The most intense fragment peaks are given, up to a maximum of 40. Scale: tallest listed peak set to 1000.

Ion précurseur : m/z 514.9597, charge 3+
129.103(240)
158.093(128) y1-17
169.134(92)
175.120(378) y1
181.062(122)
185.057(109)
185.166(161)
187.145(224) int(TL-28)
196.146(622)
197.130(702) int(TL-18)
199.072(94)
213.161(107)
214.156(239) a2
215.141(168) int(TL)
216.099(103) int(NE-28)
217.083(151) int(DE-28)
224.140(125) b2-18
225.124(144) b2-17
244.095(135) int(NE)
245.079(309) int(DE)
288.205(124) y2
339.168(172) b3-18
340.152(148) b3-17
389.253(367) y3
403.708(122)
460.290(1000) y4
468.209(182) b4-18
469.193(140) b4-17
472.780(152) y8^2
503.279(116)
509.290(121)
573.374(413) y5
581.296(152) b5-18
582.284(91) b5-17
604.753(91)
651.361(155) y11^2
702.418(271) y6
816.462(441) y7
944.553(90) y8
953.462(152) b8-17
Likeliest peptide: QLDELKNELATLR
Conf.: 99%
Share of listed intensity explained: 77% | Taxon: Mytilus galloprovincialis | Measured neutral mass: 1541.857 Da | Order not shown by the fragments: Q1-L2, D3-L5

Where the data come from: This one is from Mytilus galloprovincialis. Sample details: material: digestive gland. Proteins were proteolysed with trypsin. Note that the instrument was LTQ Orbitrap Velos.